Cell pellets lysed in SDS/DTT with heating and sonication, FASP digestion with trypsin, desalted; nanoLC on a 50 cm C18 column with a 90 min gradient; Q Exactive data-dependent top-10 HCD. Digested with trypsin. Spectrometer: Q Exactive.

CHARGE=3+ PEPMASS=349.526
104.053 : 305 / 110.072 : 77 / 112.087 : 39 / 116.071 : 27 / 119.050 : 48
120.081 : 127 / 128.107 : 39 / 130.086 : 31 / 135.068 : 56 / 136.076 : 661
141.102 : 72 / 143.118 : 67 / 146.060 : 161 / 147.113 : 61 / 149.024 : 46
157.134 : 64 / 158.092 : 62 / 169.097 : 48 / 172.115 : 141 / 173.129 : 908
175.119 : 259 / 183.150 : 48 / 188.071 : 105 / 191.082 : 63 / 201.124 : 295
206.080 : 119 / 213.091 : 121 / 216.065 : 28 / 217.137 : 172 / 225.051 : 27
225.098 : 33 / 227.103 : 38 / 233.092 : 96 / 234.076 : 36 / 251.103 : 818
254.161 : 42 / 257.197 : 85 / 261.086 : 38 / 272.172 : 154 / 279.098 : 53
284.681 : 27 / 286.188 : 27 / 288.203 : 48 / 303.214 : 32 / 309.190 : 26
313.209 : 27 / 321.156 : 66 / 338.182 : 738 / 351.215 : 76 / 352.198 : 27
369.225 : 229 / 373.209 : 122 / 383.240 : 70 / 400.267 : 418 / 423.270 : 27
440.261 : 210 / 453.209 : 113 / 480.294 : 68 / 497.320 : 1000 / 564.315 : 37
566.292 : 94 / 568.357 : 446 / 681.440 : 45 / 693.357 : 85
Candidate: DYSLAPPRK
ID confidence: 0.99
Close rivals: nothing close
PTMs: none
Chemical formula: C47H75N13O14
Intensity explained: 40%
Bonds covered: 7 of 8
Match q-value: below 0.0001
Protein match: Phosphopentomutase (deoB, A0AAE6M909)
Order not shown by the fragments: D1-Y2
Fragment assignments:
mz,ion
497.320,y4
251.103,a2
136.076,imm. Y
568.357,y5
400.267,y3
351.215,internal PPR
383.240,y3-NH3
480.294,y4-NH3
147.113,y1
279.098,b2
681.440,y6
112.087,imm. R-NH3
261.086,b2-H2O
303.214,y2
130.086,y1-NH3
286.188,y2-NH3
284.681,y5++